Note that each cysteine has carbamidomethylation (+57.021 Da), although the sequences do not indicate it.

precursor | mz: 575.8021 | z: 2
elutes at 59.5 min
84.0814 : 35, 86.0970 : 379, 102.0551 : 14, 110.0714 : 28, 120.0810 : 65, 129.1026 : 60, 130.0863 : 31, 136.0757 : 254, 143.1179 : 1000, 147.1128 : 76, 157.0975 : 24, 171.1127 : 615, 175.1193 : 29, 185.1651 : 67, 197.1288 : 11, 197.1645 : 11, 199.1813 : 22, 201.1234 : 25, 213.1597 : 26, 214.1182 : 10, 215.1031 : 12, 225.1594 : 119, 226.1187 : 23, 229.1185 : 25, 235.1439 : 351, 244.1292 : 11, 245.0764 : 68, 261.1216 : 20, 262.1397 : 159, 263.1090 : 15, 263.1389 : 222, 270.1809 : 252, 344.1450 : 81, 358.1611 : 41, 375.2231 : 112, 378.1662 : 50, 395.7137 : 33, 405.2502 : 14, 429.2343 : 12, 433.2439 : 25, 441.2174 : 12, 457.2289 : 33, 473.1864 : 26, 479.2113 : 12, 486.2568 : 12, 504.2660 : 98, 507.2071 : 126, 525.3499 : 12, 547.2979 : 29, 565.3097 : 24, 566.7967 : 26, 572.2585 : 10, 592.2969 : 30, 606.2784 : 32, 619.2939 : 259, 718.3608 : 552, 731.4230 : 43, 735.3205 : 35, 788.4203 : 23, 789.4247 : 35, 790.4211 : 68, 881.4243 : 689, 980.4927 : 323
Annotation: 84.0814 immonium K-NH3, 86.0970 immonium L/I, 102.0551 immonium E, 129.1026 y1-H2O, 130.0863 y1-NH3, 136.0757 immonium Y, 143.1179 a2, 147.1128 y1, 171.1127 b2, 185.1651 internal IV-CO, 201.1234 internal ID-CO, 213.1597 internal IV, 215.1031 internal VD, 229.1185 internal ID, 235.1439 internal VY-CO, 244.1292 y2-H2O, 245.0764 internal DE, 262.1397 y2, 263.1389 internal VY, 270.1809 b3, 344.1450 internal VDE, 358.1611 internal DEI, 375.2231 y3, 378.1662 internal YVD, 405.2502 a4, 433.2439 b4, 441.2174 y7++, 457.2289 internal VDEI, 473.1864 internal DEID, 486.2568 y4-H2O, 504.2660 y4, 507.2071 internal YVDE, 547.2979 y9++, 566.7967 parent-H2O++, 619.2939 y5, 718.3608 y6, 881.4243 y7, 980.4927 y8
Rank 1: GIVYVDEIDK
Chance of being right: 99%
Other candidates: none
PTMs: none | Backbone bonds with an ion: 9 of 9 | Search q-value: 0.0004 | Order taken from the database: none

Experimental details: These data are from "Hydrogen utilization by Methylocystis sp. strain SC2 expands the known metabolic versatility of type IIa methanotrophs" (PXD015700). organism=Methylocystis hydrogenophila. Cell pellets lysed by sonication in 2% sodium deoxycholate with TCEP at 95 °C, alkylated with iodoacetamide, digested with LysC and trypsin, SDC removed with TFA, C18 desalted; label-free LC-MS/MS on Q Exactive. Sample details: strain: SC2; material: cells. The digestion used trypsin. What were the spectra measured on? Q Exactive.